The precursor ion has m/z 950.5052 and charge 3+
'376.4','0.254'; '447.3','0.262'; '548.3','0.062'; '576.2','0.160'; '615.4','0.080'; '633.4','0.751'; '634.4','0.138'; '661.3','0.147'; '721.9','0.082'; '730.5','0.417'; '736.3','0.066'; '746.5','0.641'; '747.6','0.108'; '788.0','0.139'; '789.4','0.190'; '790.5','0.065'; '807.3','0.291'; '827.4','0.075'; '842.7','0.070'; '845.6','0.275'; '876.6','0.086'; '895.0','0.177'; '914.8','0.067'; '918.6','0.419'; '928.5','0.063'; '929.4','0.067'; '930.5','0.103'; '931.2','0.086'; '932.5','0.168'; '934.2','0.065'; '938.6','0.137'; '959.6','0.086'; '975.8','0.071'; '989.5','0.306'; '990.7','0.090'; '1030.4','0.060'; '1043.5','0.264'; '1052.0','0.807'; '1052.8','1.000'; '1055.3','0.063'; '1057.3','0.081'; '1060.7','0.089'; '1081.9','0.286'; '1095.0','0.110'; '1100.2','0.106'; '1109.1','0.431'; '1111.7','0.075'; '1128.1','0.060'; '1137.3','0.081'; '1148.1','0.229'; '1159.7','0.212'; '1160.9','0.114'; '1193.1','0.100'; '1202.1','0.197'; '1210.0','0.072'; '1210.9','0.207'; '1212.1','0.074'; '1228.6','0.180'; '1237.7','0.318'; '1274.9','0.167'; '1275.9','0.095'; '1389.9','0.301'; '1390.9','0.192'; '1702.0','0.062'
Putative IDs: {"(tmt)-RSRGFAFVYFENVDDAK(ac)EAK(tmt)": "75%"}
Fragment annotation: {"y(1)": 376.4, "y(2)": 447.3, "b(8)²⁺ or y(3)": 576.2, "y(4)": 746.5, "y(4)+i": 747.6, "a(6)": 876.6, "y(6)": 932.5, "b(14)²⁺": 959.6, "b(16)²⁺": 1052.8, "b(18)-H2O²⁺": 1193.1, "b(18)²⁺": 1202.1, "b(19)²⁺": 1237.7, "y(10)": 1389.9, "y(10)+i": 1390.9}

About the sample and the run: The origin of the sample is Homo sapiens. Conditions of this sample: material: cells; health: high grade serous ovarian cancer; extract: acetyl-lysine peptide enrichment (acetylome); multiplexed conditions: cell line pairs (platinum-sensitive and resistant), carboplatin 8 h, 24 h or vehicle, plus bridge channel. The enzyme used for digestion was trypsin. Acquisition: CID on Orbitrap Fusion. Fragment masses are of low resolution, good to about 0.5 m/z.